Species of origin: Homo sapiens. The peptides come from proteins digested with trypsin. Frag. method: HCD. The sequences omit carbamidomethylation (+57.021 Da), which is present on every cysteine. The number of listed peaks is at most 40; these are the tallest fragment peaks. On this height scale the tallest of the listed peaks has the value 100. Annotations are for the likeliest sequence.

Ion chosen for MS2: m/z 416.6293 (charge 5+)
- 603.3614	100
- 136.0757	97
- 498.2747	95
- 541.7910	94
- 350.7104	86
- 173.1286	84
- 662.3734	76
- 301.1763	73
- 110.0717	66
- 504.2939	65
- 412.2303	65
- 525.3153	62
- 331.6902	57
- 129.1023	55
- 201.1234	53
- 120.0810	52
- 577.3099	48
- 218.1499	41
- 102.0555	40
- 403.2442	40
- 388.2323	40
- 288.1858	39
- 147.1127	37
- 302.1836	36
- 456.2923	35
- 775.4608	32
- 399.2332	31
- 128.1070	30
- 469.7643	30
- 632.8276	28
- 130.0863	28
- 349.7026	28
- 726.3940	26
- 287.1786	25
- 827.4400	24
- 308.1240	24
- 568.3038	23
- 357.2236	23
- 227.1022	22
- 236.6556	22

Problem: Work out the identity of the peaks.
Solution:
- E immonium, 102.0555
- H immonium, 110.0717
- F immonium, 120.0810
- y1-H2O, 129.1023
- y1-NH3, 130.0863
- Y immonium, 136.0757
- y1, 147.1127
- a2, 173.1286
- b2, 201.1234
- y2, 218.1499
- internal PE, 227.1022
- b5++, 302.1836
- internal SGY, 308.1240
- y6++, 331.6902
- b6++, 350.7104
- internal TVR, 357.2236
- y7++, 388.2323
- b7++, 399.2332
- internal VRF, 403.2442
- y4, 412.2303
- b4, 456.2923
- y8++, 469.7643
- y9++, 498.2747
- internal TVRF, 504.2939
- y5, 525.3153
- y10++, 541.7910
- y11-H2O++, 568.3038
- y11++, 577.3099
- b5, 603.3614
- y12-H2O++, 632.8276
- y6, 662.3734
- y7, 775.4608

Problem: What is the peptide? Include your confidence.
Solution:
1. VTVRFPPEASGYLHIGHAK - high, 99%

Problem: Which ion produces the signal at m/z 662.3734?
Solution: m/z 662.3734 is assigned as y6, that is, the last 6 residues (HIGHAK), charge 1+.

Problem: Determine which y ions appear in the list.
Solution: y1, y2, y4, y5, y6, y7, y8, y9, y10 and y11.

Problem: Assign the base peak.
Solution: The peak at m/z 603.3614 is assigned to b5, which represents the first 5 residues (VTVRF), charge 1+.